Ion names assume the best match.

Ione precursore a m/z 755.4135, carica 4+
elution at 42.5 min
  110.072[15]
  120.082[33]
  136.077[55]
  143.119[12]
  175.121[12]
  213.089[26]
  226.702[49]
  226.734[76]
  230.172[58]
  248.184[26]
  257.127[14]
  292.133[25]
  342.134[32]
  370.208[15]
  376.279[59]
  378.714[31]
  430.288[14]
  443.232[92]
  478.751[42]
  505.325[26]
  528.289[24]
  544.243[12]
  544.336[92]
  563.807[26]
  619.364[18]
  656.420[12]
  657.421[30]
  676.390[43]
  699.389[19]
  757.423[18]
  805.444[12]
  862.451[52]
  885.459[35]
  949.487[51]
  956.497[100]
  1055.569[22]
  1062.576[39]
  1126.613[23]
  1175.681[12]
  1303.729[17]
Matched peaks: 376.279: y1 +K(tmt), 505.325: y2 +E, 619.364: y3 +N, 676.390: y4 +G, 805.444: y5 +E, 862.451: y6 +G, 949.487: y7 +S, 1062.576: y8 +L, 1175.681: y9 +I, 1303.729: y11 +GA, 430.288: b2 +(tmt)-SI, 544.336: b3 +N, 885.459: b6 +PDE, 956.497: b7 +A, 1055.569: b8 +V, 1126.613: b9 +A, 757.423: y13-NH3++, 213.089: internal-PD, 257.127: internal-QGA, 292.133: internal-AYG, 342.134: internal-PDE, 370.208: internal-AAVQ, 136.077: imm. Y, 230.172: whole tag
Match: (tmt)-SINPDEAVAYGAAVQGAILSGEGNEK(tmt)
Estimated probability: 99%
Formula: C125[13C]8H214N32[15N]2O45 | Mass error: +17.8 ppm | Share of listed intensity explained: 63% | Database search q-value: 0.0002 | Precursor neutral mass: 3017.625 Da

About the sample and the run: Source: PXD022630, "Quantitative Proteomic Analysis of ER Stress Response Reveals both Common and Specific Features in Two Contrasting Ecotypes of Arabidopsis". Sample origin: Arabidopsis thaliana. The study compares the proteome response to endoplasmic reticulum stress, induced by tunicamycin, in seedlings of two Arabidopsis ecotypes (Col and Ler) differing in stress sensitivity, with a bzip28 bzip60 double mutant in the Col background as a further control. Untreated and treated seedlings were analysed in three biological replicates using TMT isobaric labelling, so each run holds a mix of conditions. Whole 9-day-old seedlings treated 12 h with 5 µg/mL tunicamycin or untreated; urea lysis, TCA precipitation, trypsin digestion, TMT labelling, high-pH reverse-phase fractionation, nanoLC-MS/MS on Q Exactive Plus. Proteins were digested with trypsin. The spectra were recorded with HCD fragmentation.